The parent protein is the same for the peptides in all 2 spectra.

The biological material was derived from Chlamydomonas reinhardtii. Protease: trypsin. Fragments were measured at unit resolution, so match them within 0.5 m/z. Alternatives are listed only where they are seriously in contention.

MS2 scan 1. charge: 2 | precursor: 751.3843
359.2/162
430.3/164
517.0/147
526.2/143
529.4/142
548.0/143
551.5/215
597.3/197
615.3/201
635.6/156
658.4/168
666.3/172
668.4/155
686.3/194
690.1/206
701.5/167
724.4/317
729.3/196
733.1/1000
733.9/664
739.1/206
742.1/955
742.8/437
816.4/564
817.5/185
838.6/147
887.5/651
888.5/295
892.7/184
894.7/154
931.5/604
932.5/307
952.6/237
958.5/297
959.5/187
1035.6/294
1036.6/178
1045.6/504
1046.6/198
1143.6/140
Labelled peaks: y3 (359.2), y4 (430.3), y5 (529.4), y6 (658.4), y7 (729.3), y8 (816.4), y9 (887.5), y10 (958.5), y11 (1045.6), b8 (615.3), b9 (686.3), b14 (1143.6), b7-H2O (526.2), b8-H2O (597.3), b9-H2O (668.4), precursor-H2O^2 (742.1), y8+i (817.5), y9+i (888.5), y10+i (959.5), y11+i (1046.6)
Possible peptides:
1. AAADGASAASAEVAALR	very high, 99%

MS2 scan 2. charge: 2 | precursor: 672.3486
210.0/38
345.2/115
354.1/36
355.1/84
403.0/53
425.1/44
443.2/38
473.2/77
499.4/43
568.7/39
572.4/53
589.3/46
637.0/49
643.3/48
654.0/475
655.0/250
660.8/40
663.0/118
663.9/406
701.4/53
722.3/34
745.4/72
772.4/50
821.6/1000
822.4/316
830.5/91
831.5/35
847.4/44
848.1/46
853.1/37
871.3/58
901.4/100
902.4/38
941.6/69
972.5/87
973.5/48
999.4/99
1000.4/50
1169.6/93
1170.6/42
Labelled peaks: y3 (345.2), y4 (473.2), y5 (572.4), y6 (701.4), y7 (830.5), y8 (901.4), y9 (972.5), y13^2 (637.0), b6 (443.2), b8 (643.3), b9 (772.4), b10 (871.3), b11 (999.4), b13 (1169.6), b5-H2O (354.1), b5-NH3 (355.1), b6-H2O (425.1), precursor-H2O^2 (663.0), y7+i (831.5), y8+i (902.4), y9+i (973.5), b11+i (1000.4), b13+i (1170.6)
Possible peptides:
1. ASAAAAAEEVQGLR	very high, 99%

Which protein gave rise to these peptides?
Uncharacterized protein (CHLRE_07g336750v5, A0A2K3DKA0).